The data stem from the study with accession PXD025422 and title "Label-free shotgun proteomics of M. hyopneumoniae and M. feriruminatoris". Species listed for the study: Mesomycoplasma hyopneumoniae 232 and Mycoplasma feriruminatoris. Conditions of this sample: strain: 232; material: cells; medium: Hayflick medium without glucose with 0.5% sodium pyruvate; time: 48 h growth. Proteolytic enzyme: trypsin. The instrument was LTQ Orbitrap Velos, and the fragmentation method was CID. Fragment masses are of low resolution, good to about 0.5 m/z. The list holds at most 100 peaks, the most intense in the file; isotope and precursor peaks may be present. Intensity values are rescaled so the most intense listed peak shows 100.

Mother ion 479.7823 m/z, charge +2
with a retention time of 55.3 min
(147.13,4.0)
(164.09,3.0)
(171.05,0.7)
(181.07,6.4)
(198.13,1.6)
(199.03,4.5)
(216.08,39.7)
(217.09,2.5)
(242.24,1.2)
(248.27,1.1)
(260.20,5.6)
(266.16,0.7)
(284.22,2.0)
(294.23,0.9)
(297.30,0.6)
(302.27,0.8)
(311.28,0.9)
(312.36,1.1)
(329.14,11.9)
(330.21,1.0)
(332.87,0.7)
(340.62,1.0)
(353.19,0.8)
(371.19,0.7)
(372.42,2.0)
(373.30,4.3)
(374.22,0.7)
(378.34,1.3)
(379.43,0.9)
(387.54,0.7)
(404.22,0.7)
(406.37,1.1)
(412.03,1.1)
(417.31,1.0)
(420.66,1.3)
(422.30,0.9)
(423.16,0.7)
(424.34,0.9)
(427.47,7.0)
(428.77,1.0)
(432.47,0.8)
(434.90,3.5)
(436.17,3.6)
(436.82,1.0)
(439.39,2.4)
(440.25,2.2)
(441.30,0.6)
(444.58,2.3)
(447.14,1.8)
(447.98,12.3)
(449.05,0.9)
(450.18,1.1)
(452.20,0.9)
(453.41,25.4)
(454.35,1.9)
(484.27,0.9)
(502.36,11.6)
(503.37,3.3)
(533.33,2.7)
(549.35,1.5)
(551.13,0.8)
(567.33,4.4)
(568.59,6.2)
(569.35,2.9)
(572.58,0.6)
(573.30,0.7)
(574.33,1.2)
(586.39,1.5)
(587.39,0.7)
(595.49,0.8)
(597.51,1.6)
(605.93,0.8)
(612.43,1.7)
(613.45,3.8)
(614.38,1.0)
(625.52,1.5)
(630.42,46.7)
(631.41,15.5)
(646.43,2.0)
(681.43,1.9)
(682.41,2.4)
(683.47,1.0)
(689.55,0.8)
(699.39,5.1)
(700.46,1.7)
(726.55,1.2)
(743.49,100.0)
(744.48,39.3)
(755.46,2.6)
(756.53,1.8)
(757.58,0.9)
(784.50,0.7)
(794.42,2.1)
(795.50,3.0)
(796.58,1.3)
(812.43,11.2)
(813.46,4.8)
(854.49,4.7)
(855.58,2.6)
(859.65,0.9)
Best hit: SQIQELIK (confidence 0.99)
Mods: none
Molecular formula: C42H75N11O14
Monoisotopic mass: 957.5495 Da
Explained intensity: 69%
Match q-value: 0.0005
Protein match: Uncharacterized protein (mhp493, Q600G2)
Protein positions: 594-601
Taxon: Mesomycoplasma hyopneumoniae
Observed mass: 957.550 Da
Stretches of unproven order: S1-Q2
Fragment ions:
147.13	y1 +K
260.20	y2 +I
373.30	y3 +L
502.36	y4 +E
630.42	y5 +Q
743.49	y6 +I
216.08	b2 +SQ
329.14	b3 +I
699.39	b6 +QEL
812.43	b7 +I
613.45	y5-NH3
854.49	y7-NH3
199.03	b2-NH3
439.39	b4-H2O
682.41	b6-NH3
794.42	b7-H2O
795.50	b7-NH3
374.22	y3 M+1
503.37	y4 M+1
614.38	y5-NH3 M+1
631.41	y5 M+1
683.47	b6-NH3 M+1
700.46	b6 M+1
744.48	y6 M+1
796.58	b7-NH3 M+1
813.46	b7 M+1
855.58	y7-NH3 M+1